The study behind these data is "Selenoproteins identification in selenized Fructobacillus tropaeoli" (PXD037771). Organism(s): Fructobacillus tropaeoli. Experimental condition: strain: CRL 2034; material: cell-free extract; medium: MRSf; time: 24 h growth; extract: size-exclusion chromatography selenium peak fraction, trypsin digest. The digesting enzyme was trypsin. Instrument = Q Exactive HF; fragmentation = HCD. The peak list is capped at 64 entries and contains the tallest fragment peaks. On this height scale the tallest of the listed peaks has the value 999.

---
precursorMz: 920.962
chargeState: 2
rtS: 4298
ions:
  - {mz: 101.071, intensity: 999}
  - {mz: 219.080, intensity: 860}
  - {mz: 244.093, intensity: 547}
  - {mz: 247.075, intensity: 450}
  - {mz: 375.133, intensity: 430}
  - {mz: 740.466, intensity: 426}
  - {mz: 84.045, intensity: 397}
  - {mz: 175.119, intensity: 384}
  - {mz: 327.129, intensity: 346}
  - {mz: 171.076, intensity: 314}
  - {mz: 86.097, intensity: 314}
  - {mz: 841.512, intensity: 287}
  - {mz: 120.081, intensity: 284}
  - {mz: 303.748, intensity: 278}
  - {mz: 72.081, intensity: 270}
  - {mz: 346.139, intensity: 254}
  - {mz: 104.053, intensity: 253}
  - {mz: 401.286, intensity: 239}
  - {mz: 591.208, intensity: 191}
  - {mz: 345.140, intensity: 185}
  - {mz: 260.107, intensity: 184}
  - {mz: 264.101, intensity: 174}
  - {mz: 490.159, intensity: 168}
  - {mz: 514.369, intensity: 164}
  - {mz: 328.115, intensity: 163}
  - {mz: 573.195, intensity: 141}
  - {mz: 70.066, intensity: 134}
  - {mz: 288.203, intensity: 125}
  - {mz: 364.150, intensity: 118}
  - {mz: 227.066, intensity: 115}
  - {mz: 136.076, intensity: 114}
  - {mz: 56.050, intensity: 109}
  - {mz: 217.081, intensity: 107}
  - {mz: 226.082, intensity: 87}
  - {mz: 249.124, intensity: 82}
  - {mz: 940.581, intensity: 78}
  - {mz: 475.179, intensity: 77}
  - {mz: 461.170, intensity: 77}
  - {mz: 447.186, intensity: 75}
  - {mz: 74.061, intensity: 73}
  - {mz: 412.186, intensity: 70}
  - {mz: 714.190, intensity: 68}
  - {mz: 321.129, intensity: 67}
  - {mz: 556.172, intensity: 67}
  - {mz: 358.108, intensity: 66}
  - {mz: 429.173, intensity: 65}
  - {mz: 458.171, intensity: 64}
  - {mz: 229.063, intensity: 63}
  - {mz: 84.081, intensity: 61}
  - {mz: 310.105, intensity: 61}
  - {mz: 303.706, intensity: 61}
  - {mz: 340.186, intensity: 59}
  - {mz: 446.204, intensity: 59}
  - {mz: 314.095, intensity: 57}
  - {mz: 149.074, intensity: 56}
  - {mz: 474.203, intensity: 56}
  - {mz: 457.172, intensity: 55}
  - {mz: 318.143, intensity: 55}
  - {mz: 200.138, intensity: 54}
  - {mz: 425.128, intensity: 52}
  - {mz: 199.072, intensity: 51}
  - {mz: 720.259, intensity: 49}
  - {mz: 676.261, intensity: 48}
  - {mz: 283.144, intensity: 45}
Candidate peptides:
* DMQDTFYVTPEILLR (very strong, 99%)
Mods: none
Molecular formula: C83H129N19O26S
Calculated monoisotopic mass: 1839.9077 Da
Cleavages seen: 11 of 14
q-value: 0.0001
Protein match: Phenylalanine--tRNA ligase alpha subunit (pheS, A0A3F3HGZ0)
Organism: Fructobacillus tropaeoli
Measured neutral mass: 1839.909 Da
Peak identities:
ion	m/z
y1	175.119
y2	288.203
y3	401.286
y4	514.369
y6	740.466
y7	841.512
y8	940.581
b2	247.075
b3	375.133
b4	490.159
b5	591.208
b2-H2O	229.063
b3-NH3	358.108
b5-H2O	573.195
b6-H2O	720.259
a2	219.080
int. DT-H2O	199.072
int. DT	217.081
int. QD	244.093
int. TF	249.124
int. MQ	260.107
int. QDT-H2O	327.129
int. PEI	340.186
int. QDT	345.140
int. DTF-H2O	346.139
int. DTF	364.150
int. TFY	412.186
imm P	70.066
imm V	72.081
imm T	74.061
imm E-H2O	84.045
imm L/I	86.097
imm Q	101.071
imm M	104.053
imm F	120.081
imm Y	136.076